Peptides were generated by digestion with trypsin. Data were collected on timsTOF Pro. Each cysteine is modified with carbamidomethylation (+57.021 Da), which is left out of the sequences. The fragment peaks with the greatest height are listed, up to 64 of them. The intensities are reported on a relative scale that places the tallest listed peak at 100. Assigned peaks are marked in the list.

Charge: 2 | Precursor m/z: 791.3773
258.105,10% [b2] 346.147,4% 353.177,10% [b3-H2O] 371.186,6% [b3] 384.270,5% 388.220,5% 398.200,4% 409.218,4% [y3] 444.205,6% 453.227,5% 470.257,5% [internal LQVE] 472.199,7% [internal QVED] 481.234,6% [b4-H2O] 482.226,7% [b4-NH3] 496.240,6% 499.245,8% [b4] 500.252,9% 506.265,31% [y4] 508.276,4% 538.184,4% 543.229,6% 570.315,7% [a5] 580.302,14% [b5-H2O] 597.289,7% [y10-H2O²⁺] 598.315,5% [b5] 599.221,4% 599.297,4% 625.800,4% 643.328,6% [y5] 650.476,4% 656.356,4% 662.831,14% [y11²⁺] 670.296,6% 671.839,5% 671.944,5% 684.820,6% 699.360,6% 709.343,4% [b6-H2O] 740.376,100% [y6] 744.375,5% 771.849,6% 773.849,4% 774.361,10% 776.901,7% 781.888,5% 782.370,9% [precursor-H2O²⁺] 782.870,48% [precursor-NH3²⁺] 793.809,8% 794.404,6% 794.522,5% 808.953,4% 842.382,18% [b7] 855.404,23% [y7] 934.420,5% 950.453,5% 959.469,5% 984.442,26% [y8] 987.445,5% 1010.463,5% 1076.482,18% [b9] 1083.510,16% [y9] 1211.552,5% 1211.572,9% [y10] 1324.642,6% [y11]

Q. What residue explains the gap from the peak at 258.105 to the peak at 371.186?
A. The gap amounts to 113.081; the matching residue is leucine or isoleucine (L/I) at residue mass 113.084.

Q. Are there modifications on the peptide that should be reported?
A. No modifications to list.

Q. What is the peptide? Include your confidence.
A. EQLQVEDPHPSFR
Assignment confidence: firm, 99%
Competing matches: none close

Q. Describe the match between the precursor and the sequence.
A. Since the calculated m/z is 791.3864, the error works out to -11.5 ppm.